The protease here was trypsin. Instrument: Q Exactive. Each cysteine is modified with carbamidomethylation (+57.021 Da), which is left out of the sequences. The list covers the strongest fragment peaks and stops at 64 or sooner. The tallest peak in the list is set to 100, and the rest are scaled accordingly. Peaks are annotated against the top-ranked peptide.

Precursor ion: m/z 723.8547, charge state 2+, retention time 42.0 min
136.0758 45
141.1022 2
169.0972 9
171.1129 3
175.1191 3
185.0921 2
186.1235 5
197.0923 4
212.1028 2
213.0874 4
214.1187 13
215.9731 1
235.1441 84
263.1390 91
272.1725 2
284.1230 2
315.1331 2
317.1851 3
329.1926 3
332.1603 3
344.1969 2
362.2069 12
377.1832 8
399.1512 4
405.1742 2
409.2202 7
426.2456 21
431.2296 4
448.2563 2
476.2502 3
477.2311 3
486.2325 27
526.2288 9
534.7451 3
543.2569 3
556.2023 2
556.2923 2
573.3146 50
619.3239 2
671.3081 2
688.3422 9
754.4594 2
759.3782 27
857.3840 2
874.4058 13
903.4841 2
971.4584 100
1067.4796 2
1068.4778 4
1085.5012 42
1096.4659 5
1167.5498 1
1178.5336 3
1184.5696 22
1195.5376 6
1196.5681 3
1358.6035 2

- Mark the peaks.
  971.4584 y(9), 263.1390 b(2), 235.1441 a(2), 573.3146 y(5), 136.0758 immonium Y, 1085.5012 y(10), 486.2325 y(9)^2, 1184.5696 y(11), 426.2456 y(4), 214.1187 internal-VN, 362.2069 b(3), 377.1832 internal-YVN, 409.2202 y(4)-NH3, 186.1235 internal-VN-CO, 1068.4778 y(10)-NH3, 213.0874 internal-PD, 399.1512 internal-PDAD, 476.2502 b(4), 329.1926 y(3), 477.2311 y(9)-H2O^2, 534.7451 y(10)-NH3^2, 175.1191 y(1), 543.2569 y(10)^2, 284.1230 internal-PDA, 212.1028 internal-NP, 185.0921 internal-PD-CO, 448.2563 a(4), 556.2923 y(5)-NH3, 272.1725 y(2), 344.1969 b(3)-H2O, 671.3081 b(6)-NH3, 1167.5498 y(11)-NH3

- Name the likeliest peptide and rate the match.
  1. VYVNPDADFPGPR, 0.99

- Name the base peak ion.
  Peak at m/z 971.4584, assigned y(9): the last 9 residues (PDADFPGPR), charge 1+.

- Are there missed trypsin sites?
  Missed sites: 0.

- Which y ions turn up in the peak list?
  y1, y2, y3, y4, y5, y9, y10 and y11.

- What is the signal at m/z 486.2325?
  The signal at m/z 486.2325 corresponds to y(9)^2, namely the last 9 residues (PDADFPGPR), charge 2+.